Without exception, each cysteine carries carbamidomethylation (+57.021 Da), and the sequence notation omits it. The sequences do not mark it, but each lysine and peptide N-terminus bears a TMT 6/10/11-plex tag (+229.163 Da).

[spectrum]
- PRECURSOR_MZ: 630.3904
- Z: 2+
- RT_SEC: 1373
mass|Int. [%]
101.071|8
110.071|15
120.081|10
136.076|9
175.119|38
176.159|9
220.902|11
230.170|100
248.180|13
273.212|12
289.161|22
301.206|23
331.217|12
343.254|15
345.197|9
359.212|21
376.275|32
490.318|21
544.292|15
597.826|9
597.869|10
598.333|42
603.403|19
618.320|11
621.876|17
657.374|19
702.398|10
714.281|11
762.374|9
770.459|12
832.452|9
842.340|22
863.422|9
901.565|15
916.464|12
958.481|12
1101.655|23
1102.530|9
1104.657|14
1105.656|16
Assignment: EGQIINK
P(correct): 0.99
Not ruled out: none
Taxon: Oceanidesulfovibrio marinus
Residues whose order the peaks leave open: G2-Q3
Peak annotations:
376.275  y1
490.318  y2
603.403  y3
901.565  y6
359.212  b1
544.292  b3
657.374  b4
770.459  b5
331.217  a1
621.876  p-NH3^2+
101.071  immonium Q
230.170  whole tag

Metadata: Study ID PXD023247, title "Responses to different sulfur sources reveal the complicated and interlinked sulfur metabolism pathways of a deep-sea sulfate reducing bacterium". Material from Oceanidesulfovibrio marinus was analysed. The sample: run type: fraction series; strain: CS1; material: cells. Cleaved with trypsin. Mass spectrometer Q Exactive Plus, fragmentation HCD.